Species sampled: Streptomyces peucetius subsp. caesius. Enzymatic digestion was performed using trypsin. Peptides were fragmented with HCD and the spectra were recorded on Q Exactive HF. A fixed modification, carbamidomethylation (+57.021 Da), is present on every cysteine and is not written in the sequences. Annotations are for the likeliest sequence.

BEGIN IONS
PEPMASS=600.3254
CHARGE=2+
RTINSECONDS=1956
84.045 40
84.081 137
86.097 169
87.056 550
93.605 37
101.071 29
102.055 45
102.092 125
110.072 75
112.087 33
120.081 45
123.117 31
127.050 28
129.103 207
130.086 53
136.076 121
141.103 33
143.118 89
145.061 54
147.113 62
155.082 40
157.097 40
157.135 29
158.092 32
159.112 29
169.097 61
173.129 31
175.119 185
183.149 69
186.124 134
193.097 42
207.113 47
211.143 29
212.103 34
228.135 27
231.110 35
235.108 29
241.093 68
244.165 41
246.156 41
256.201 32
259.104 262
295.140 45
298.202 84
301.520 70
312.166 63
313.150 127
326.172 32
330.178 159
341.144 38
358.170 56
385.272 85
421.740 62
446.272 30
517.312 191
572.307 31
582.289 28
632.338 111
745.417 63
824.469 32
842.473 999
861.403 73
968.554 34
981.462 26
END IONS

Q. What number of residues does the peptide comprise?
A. 12 residues.

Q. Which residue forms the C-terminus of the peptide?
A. Arginine [R].

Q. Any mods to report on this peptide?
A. Nope.

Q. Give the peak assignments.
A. imm L/I at 86.10, imm N at 87.06, imm R-NH3 at 112.09, b2-H2O at 127.05, b2 at 145.06, y1-NH3 at 158.09, y1 at 175.12, PL-CO internal at 183.15, PL internal at 211.14, a3 at 231.11, b3-H2O at 241.09, b3 at 259.10, PLD internal at 326.17, a4 at 330.18, b4-NH3 at 341.14, b4 at 358.17, y8++ at 421.74, y4 at 446.27, y5 at 517.31, y6 at 632.34, y7 at 745.42, y8-H2O at 824.47, y8 at 842.47

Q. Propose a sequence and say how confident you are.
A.
  GSNVPLDATAVR (0.99)

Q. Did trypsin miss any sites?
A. No.

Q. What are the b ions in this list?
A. b2, b3 and b4.

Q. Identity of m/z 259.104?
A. The ion b3 accounts for m/z 259.104: the first 3 residues (GSN), charge 1+.

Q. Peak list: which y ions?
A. y1, y4, y5, y6, y7 and y8.